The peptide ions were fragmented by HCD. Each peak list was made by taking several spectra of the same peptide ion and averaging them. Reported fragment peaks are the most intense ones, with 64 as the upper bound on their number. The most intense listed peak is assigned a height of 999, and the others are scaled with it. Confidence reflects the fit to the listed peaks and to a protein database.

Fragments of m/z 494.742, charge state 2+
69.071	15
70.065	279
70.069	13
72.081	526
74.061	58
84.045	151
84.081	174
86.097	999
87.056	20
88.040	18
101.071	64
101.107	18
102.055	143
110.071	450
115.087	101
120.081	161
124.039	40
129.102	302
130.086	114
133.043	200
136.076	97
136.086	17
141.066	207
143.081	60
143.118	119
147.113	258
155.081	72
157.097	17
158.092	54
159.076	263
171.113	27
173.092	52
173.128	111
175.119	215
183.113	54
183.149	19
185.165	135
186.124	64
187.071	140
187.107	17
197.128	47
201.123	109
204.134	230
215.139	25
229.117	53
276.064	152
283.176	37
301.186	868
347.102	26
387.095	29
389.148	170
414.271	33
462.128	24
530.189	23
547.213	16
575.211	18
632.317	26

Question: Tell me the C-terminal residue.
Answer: Lysine (K).

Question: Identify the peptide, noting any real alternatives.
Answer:
1. GEC[Carbamidomethyl]DLIPGK | firm

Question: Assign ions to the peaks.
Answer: imm. L/I (86.097) | y3 (301.186) | y1-H2O (129.102) | imm. P (70.065) | a2 (159.076) | y1 (147.113) | y2 (204.134) | imm. C(cam) (133.043) | imm. K-NH3 (84.081) | int C[Carbamidomethyl]DL (389.148) | int C[Carbamidomethyl]D (276.064) | imm. E-H2O (84.045) | imm. E (102.055) | b2 (187.071) | y1-NH3 (130.086) | int DL-CO (201.123) | int PG (155.081) | y2-H2O (186.124) | int DL (229.117) | y3-H2O (283.176) | y4 (414.271) | b3 (347.102) | b4 (462.128) | b5 (575.211) | imm. D (88.040) | imm. K (101.107) | y2-NH3 (187.107) | a5 (547.213)

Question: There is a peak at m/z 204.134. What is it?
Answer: Assignment for m/z 204.134: y2, i.e. the last 2 residues (GK), charge 1+.

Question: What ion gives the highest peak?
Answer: That peak, m/z 86.097, is imm. L/I: the immonium ion of leucine or isoleucine.

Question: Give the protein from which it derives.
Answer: Respiratory nitrate reductase 1 alpha chain (narG, P09152), residues 873 to 881 (shared; other genes: 1).